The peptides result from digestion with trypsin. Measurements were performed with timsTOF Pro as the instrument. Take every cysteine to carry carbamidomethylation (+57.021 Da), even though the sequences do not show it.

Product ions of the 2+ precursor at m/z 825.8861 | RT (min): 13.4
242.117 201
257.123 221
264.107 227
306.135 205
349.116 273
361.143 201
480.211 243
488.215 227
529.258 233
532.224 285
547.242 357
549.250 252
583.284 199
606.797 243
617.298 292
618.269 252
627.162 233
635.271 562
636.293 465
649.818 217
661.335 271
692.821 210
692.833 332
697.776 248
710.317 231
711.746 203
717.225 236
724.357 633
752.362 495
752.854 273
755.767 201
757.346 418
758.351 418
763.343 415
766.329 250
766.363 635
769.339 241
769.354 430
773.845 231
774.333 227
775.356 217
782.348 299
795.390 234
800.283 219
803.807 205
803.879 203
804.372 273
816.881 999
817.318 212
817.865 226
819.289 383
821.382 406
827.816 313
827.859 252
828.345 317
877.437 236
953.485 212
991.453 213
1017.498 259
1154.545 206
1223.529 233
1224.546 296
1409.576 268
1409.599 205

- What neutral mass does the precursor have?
  Neutral mass = 2 × (m/z − 1.00728) = 1649.758 Da.

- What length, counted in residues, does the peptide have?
  The peptide is 15 residues long.

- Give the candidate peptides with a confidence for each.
  LKGETMDLQHGSSFT
Confidence: 99%

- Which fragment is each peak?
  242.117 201 ?
257.123 221 ?
264.107 227 ?
306.135 205 ?
349.116 273 ?
361.143 201 ?
480.211 243 y(5)-18
488.215 227 int MDLQ
529.258 233 ?
532.224 285 ?
547.242 357 ?
549.250 252 ?
583.284 199 ?
606.797 243 ?
617.298 292 ?
618.269 252 ?
627.162 233 ?
635.271 562 y(6)
636.293 465 ?
649.818 217 ?
661.335 271 ?
692.821 210 ?
692.833 332 b(13)(2+)
697.776 248 ?
710.317 231 ?
711.746 203 ?
717.225 236 ?
724.357 633 ?
752.362 495 ?
752.854 273 ?
755.767 201 ?
757.346 418 b(7)-18
758.351 418 b(7)-17
763.343 415 y(7)
766.329 250 ?
766.363 635 b(14)(2+)
769.339 241 ?
769.354 430 y(14)(2+)
773.845 231 ?
774.333 227 ?
775.356 217 b(7)
782.348 299 ?
795.390 234 ?
800.283 219 ?
803.807 205 ?
803.879 203 ?
804.372 273 ?
816.881 999 p-18(2+)
817.318 212 ?
817.865 226 ?
819.289 383 ?
821.382 406 ?
827.816 313 ?
827.859 252 ?
828.345 317 ?
877.437 236 ?
953.485 212 ?
991.453 213 y(9)
1017.498 259 ?
1154.545 206 ?
1223.529 233 y(11)
1224.546 296 ?
1409.576 268 ?
1409.599 205 y(13)

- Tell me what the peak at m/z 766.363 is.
  The m/z 766.363 peak is b(14)(2+), meaning the first 14 residues (LKGETMDLQHGSSF), charge 2+.

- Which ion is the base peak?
  The m/z 816.881 peak is p-18(2+), meaning the whole peptide after loss of water.

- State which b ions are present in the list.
  b7, b13 and b14.

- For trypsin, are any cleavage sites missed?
  The count is 1, after K2.